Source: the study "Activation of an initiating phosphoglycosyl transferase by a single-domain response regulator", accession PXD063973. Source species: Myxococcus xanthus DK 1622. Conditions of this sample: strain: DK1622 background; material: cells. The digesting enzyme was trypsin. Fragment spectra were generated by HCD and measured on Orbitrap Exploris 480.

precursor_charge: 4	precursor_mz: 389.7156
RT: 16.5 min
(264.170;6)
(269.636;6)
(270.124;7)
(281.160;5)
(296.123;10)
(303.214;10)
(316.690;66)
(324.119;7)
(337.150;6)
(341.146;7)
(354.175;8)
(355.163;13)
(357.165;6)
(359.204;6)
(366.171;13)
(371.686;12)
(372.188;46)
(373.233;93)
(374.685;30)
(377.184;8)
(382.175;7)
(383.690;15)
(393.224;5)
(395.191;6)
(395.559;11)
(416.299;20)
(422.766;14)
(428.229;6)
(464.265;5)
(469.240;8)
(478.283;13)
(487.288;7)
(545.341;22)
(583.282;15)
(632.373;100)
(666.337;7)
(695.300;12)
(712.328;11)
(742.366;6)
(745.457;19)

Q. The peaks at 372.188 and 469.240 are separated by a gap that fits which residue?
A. Subtraction gives 97.052, which matches the residue mass of proline (P) (97.053).

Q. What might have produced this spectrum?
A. KQDPNEVISEIKR, almost certain, 99%

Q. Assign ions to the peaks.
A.
303.21: y2
416.30: y3
545.34: y4
632.37: y5
316.69: y5²⁺
745.46: y6
373.23: y6²⁺
422.77: y7²⁺
487.29: y8²⁺
395.56: y10³⁺
372.19: b3
469.24: b4
583.28: b5
712.33: b6
264.17: y4-H2O²⁺
478.28: y8-H2O²⁺
354.18: b3-H2O
355.16: b3-NH3
695.30: b6-NH3
341.15: int(QDP)

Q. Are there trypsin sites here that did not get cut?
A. Yes: after K1 and K12 (2 in all).

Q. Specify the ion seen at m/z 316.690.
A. m/z 316.690 is y5²⁺: the last 5 residues (SEIKR), charge 2+.